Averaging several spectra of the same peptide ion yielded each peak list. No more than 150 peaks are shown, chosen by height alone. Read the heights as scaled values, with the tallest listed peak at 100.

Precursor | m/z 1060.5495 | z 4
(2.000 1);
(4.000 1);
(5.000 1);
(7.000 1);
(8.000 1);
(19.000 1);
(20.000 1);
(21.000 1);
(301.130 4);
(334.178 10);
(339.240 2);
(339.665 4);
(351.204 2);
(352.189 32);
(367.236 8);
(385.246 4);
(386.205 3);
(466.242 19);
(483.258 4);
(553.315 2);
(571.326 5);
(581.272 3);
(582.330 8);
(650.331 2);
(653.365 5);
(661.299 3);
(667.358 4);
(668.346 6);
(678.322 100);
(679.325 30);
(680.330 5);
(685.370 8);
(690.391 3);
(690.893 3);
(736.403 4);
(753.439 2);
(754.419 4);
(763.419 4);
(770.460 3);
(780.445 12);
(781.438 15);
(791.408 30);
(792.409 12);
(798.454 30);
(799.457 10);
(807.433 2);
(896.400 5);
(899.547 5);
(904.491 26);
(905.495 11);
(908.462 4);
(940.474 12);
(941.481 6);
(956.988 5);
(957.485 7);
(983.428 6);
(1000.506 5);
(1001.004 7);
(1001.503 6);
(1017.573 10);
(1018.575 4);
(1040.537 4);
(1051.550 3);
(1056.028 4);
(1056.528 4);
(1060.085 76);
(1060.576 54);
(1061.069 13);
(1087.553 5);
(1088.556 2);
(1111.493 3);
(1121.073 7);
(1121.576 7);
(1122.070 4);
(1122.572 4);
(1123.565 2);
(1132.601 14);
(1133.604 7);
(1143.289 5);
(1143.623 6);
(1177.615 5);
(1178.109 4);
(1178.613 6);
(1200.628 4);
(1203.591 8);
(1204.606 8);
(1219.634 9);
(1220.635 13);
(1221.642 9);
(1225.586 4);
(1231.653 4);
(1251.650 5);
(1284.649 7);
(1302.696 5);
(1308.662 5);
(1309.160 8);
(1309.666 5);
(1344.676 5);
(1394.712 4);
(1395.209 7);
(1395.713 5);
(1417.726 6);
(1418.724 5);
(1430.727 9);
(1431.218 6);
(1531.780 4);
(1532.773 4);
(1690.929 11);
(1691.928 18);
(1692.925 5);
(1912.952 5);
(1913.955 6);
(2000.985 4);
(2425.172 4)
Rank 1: LATVWNIPVATN(deam)VATADFIIQSPHFNDAVDILIPDYQR
Probability: 99%
Mods: deamidation on N12
Formula: C195H296N48O58
Backbone bonds with an ion: 21 of 37
Organism: Escherichia coli
Residues the ladder does not order: L1-V4, P8-A14, T15-A16, D17-F18, I20-Q21, H24-F25, A28-V29, Y36-R38
Peak identities: 301.13 -> int. WN | 339.67 -> y_5^2+ | 367.24 -> b_4-18 | 385.25 -> b_4 | 466.24 -> y_3 | 553.32 -> b_5-18 | 571.33 -> b_5 | 581.27 -> y_4 | 661.30 -> y_5-17 | 668.35 -> b_6-17 | 678.32 -> y_5 | 679.33 -> y_5 13C | 680.33 -> y_5 13C2 | 685.37 -> b_6 | 770.46 -> a_7 | 780.45 -> b_7-18 | 791.41 -> y_6 | 792.41 -> y_6 13C | 798.45 -> b_7 | 799.46 -> b_7 13C | 904.49 -> y_7 | 905.50 -> y_7 13C | 908.46 -> y_15^2+ | 956.99 -> y_16^2+ | 957.49 -> y_16^2+ 13C | 1000.51 -> y_17^2+ | 1001.00 -> y_17^2+ 13C | 1001.50 -> y_17^2+ 13C2 | 1017.57 -> y_8 | 1018.58 -> y_8 13C | 1121.07 -> y_19^2+ | 1121.58 -> y_19^2+ 13C | 1122.07 -> y_19^2+ 13C2 | 1122.57 -> y_19^2+ 13C3 | 1132.60 -> y_9 | 1133.60 -> y_9 13C | 1177.62 -> y_20^2+ | 1178.11 -> y_20^2+ 13C | 1178.61 -> y_20^2+ 13C2 | 1302.70 -> y_11 | 1308.66 -> y_22^2+ | 1309.16 -> y_22^2+ 13C | 1309.67 -> y_22^2+ 13C2 | 1394.71 -> y_24^2+ | 1395.21 -> y_24^2+ 13C | 1395.71 -> y_24^2+ 13C2 | 1417.73 -> y_12 | 1418.72 -> y_12 13C | 1531.78 -> y_13 | 1532.77 -> y_13 13C | 1912.95 -> y_16 | 1913.96 -> y_16 13C

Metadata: This sample is of Escherichia coli origin. Fragment ions were generated by HCD.